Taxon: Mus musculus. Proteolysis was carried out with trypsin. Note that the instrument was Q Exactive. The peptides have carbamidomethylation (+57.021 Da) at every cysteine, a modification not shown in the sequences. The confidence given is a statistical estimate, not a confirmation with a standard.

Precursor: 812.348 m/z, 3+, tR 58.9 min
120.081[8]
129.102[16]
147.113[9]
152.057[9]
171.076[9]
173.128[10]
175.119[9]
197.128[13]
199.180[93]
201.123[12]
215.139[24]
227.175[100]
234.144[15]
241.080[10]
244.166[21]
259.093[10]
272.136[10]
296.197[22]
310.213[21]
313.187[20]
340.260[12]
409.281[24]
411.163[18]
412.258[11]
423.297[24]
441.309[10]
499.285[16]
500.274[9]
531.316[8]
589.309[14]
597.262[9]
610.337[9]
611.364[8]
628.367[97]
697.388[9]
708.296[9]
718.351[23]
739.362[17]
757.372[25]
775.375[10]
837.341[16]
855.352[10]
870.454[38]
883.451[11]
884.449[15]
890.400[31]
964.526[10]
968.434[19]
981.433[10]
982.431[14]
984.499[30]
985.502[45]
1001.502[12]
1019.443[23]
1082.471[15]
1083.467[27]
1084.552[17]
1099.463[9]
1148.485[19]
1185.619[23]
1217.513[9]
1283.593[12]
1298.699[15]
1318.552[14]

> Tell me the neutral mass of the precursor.
The neutral mass is 2434.022 Da, from (m/z − 1.00728) × 3.

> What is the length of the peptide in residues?
It contains 21 residues.

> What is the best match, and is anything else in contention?
DRFGLEGDEESTMLEESVS[Phospho]PK
How sure: confident
Lower-ranked matches: none in contention

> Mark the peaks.
120.08 -> imm(F), 129.10 -> y1-18, 147.11 -> y1, 244.17 -> y2, 272.14 -> b2, 313.19 -> y3-98, 411.16 -> y3, 412.26 -> y4-98, 499.29 -> y5-98, 589.31 -> b5, 597.26 -> y5, 708.30 -> y6-18, 718.35 -> b6, 775.38 -> b7, 837.34 -> y7-18, 855.35 -> y7, 870.45 -> y8-98, 890.40 -> b8, 968.43 -> y8, 1001.50 -> y9-98, 1019.44 -> b9, 1099.46 -> y9, 1148.49 -> b10, 1217.51 -> b11-18, 1318.55 -> b12-18

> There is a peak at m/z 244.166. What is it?
mz=244.166; ion=y2; description=the last 2 residues (PK), charge 1+